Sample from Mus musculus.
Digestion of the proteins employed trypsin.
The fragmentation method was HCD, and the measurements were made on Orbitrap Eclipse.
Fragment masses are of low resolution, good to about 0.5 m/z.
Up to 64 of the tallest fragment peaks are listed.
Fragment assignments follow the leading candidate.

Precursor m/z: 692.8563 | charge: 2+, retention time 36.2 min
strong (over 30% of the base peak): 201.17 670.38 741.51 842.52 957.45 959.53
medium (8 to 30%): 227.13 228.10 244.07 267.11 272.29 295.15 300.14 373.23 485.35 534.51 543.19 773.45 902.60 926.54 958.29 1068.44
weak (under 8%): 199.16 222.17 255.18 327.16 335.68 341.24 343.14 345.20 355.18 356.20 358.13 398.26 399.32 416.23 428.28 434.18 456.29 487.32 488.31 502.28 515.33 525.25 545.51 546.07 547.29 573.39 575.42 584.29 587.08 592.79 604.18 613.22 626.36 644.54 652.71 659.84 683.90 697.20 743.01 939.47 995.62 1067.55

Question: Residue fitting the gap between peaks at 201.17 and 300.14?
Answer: The observed gap, 98.97, agrees with the residue mass of valine (V), 99.07.

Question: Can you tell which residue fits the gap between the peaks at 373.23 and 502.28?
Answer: The distance between the peaks is 129.05, which fits the residue mass of glutamate (E), 129.04.

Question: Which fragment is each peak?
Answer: 373.23 [y3 +TPR]; 502.28 [y4 +E]; 573.39 [y5 +A]; 670.38 [y6 +P]; 741.51 [y7 +A]; 842.52 [y8 +T]; 957.45 [y9 +D]; 201.17 [b2 +SL]; 300.14 [b3 +V]; 428.28 [b4 +Q]; 543.19 [b5 +D]; 644.54 [b6 +T]; 255.18 [y2-17]; 355.18 [y3-18]; 485.35 [y4-17]; 939.47 [y9-18]; 1067.55 [y10-18]; 1068.44 [y10-17]; 534.51 [y10-18^2]; 525.25 [b5-18]; 626.36 [b6-18]; 995.62 [b10-17]; 515.33 [a5]; 272.29 [y2 or a3]; 958.29 [y9+i]

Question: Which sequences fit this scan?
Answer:
  SLVQDTAPAETPR | 99%